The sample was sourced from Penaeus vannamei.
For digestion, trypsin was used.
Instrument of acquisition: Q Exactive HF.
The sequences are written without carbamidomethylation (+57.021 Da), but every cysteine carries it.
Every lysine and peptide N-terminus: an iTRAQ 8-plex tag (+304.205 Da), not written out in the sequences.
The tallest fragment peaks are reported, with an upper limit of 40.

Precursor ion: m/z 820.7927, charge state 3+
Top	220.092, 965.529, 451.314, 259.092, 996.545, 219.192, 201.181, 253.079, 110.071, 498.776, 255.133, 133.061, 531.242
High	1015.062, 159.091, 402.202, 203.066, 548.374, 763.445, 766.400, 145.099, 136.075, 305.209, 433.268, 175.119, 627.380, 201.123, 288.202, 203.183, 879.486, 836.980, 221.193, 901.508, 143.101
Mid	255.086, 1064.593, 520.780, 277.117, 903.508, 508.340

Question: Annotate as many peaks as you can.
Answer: 133.061 [y(1)] | 203.066 [y(2)-NH3] | 220.092 [y(2)] | 433.268 [b(1)] | 763.445 [b(8)^2] | 766.400 [b(4)] | 836.980 [b(9)^2] | 879.486 [b(5)] | 903.508 [y(13)-H2O^2] | 965.529 [b(11)^2] | 1015.062 [b(12)^2] | 1064.593 [b(13)^2]

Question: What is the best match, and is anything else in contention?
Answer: QGFELVDKFQEVVISN, 99%

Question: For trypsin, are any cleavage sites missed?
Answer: 1 in total, after K8.

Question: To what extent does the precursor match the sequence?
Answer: Calc. m/z 820.7913, error +1.7 ppm.

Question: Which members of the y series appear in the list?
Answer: y1 and y2.